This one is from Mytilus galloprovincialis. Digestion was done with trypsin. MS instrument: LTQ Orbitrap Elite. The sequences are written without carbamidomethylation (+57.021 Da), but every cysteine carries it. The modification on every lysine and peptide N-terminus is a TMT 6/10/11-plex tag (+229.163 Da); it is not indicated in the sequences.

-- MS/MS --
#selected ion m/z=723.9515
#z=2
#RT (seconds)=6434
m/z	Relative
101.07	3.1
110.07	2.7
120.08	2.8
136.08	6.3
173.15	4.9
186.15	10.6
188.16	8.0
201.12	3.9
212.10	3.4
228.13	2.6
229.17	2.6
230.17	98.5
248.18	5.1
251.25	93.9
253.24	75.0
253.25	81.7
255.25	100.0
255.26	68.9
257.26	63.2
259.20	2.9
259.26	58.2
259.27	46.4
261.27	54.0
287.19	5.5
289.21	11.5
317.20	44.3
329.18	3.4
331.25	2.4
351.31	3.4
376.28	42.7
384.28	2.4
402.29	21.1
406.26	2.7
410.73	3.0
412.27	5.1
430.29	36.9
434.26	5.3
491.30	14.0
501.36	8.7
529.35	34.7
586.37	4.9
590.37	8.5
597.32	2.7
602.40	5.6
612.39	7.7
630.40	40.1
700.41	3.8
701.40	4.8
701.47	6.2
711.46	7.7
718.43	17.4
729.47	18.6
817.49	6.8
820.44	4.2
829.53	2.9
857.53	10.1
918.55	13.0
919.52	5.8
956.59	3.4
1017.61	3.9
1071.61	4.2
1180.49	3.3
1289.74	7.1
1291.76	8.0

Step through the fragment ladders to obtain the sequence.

The precursor at m/z 723.9515, charge 2+, has a neutral mass of 1445.888 Da.

y ions read from the C-terminal end; the starting point is water plus a proton (19.018):
y1 376.28: +357.26 = K(+229.16)
y2 491.30: +115.02 = a mass that would fit D
y3 590.37: +99.07 = V
y4 718.43: +128.06 = Q
y5 817.49: +99.06 = V
y6 918.55: +101.06 = T
y7 1017.61: +99.06 = V
Intact peptide (MH+) less the final y ion: 429.29 = perhaps L/I + S, or T + V, after taking off the terminal +229.16 (order unknown)

b ions read from the N-terminal end; the starting point is a proton (1.007):
b1 317.20: +316.19 = S with the terminal +229.16
b2 430.29: +113.09 = L/I
b3 529.35: +99.06 = V
b4 630.40: +101.05 = T
b5 729.47: +99.07 = V
b6 857.53: +128.06 = Q
b7 956.59: +99.06 = V
b8 1071.61: +115.02 = a mass that would fit D
(MH+ - H2O) less the final b ion: 357.28 = K(+229.16)

These singly charged ions give only part of the sequence: SLVTVQV[115.02 Da]K. L stands for leucine or isoleucine, which have the same mass.

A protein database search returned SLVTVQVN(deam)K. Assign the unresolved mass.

N(deam) weighs 115.027, for the gap of 115.02.
Calculated mass 1445.886 Da; observed 1445.888 Da.

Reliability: firm, 99%
Peak assignments:
| m/z | ion |
|---|---|
| 376.28 | y1 |
| 491.30 | y2 |
| 590.37 | y3 |
| 718.43 | y4 |
| 817.49 | y5 |
| 918.55 | y6 |
| 1017.61 | y7 |
| 317.20 | b1 |
| 430.29 | b2 |
| 529.35 | b3 |
| 630.40 | b4 |
| 729.47 | b5 |
| 857.53 | b6 |
| 956.59 | b7 |
| 1071.61 | b8 |
| 701.40 | y4-NH3 |
| 412.27 | b2-H2O |
| 612.39 | b4-H2O |
| 711.46 | b5-H2O |
| 289.21 | a1 |
| 402.29 | a2 |
| 501.36 | a3 |
| 602.40 | a4 |
| 701.47 | a5 |
| 329.18 | int. TVQ |
| 101.07 | Imm-Q |
| 230.17 | cleaved tag |